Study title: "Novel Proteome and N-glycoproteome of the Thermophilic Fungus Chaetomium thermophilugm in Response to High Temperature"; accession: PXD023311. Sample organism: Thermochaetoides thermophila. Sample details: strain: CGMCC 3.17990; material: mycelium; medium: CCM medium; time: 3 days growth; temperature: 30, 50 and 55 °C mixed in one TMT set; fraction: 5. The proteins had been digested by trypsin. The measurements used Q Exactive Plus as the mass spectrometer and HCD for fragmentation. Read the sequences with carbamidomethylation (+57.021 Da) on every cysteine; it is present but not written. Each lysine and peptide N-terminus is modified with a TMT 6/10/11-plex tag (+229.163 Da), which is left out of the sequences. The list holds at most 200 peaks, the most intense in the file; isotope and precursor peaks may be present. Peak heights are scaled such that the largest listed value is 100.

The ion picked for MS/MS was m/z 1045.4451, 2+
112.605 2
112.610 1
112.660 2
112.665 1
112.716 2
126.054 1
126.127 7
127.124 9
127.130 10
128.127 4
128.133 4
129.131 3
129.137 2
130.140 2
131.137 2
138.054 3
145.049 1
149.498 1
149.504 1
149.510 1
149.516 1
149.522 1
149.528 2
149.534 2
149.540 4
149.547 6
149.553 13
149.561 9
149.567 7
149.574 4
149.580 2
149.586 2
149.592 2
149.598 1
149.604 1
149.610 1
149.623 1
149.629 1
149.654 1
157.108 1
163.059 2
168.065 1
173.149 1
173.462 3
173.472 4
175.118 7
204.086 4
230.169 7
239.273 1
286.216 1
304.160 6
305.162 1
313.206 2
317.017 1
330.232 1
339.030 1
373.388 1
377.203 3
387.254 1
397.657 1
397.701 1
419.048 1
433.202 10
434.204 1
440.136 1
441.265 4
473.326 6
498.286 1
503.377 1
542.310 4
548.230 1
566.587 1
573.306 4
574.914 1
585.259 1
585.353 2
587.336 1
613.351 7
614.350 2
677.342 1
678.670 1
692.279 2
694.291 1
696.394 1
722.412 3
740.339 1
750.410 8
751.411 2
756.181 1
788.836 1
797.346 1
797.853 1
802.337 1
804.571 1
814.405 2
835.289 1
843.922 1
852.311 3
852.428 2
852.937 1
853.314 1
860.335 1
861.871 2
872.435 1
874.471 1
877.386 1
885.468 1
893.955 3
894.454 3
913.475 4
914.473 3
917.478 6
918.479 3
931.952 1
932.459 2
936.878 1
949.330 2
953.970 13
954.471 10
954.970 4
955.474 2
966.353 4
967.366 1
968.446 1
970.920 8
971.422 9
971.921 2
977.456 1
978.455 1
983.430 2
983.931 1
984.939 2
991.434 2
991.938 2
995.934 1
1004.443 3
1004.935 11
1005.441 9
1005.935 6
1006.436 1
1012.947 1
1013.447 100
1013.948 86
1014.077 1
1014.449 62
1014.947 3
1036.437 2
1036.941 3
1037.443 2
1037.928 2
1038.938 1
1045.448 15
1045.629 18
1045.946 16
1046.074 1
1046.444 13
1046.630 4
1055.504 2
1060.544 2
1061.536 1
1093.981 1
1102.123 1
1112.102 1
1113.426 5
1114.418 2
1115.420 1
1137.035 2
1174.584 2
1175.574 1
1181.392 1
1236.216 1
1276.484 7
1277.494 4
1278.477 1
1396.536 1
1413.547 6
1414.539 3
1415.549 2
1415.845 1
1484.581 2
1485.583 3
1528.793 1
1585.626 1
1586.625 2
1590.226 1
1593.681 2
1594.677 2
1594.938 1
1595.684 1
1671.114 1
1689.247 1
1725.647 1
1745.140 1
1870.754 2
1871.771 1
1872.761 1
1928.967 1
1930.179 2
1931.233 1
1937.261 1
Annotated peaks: 175.118 (y1 +R) | 304.160 (y2 +E) | 433.202 (y3 +E) | 548.230 (y4 +D) | 692.279 (y6 +GS) | 852.311 (y7 +C) | 966.353 (y8 +N) | 1113.426 (y9 +F) | 1276.484 (y10 +Y) | 1413.547 (y11 +H) | 1484.581 (y12 +A) | 1585.626 (y13 +T) | 377.203 (b1 +M(+15.99)) | 677.342 (b4 +QTA) | 814.405 (b5 +H) | 157.108 (y1-18) | 835.289 (y7-17) | 949.330 (y8-17) | 441.265 (b2-64) | 542.310 (b3-64) | 613.351 (b4-64) | 750.410 (b5-64) | 913.475 (b6-64) | 1060.544 (b7-64) | 1174.584 (b8-64) | 1593.681 (b12-64) | 1013.447 (parent-64(2+)) | 1036.437 (parent-18(2+)) | 1045.448 (parent(2+)) | 230.169 (intact tag) | 126.127 (reporter ion) | 127.124 (reporter ion) | 127.130 (reporter ion) | 128.127 (reporter ion) | 128.133 (reporter ion) | 129.131 (reporter ion) | 129.137 (reporter ion) | 130.140 (reporter ion) | 131.137 (reporter ion) | 305.162 (y2 isotope) | 434.204 (y3 isotope) | 614.350 (b4-64 isotope) | 751.411 (b5-64 isotope) | 853.314 (y7 isotope) | 914.473 (b6-64 isotope) | 1013.948 (parent-64(2+) isotope) | 1014.449 (parent-64(2+) 2nd isotope) | 1014.947 (parent-64(2+) 3rd isotope) | 1036.941 (parent-18(2+) isotope) | 1037.443 (parent-18(2+) 2nd isotope) | 1045.946 (parent(2+) isotope) | 1046.444 (parent(2+) 2nd isotope) | 1277.494 (y10 isotope) | 1414.539 (y11 isotope) | 1415.549 (y11 2nd isotope) | 1485.583 (y12 isotope) | 1586.625 (y13 isotope) | 1594.677 (b12-64 isotope) | 1595.684 (b12-64 2nd isotope)
Proposed sequence: M(+15.99)QTAHYFNCGSDEER
Est. probability: 99%
PTMs: oxidation on M1
Theoretical neutral mass: 2088.8832 Da
Precursor mass error: -3.6 ppm
Intensity explained: 59%
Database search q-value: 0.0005
Taxon: Chaetomium thermophilum
Residues the ladder does not order: G10-S11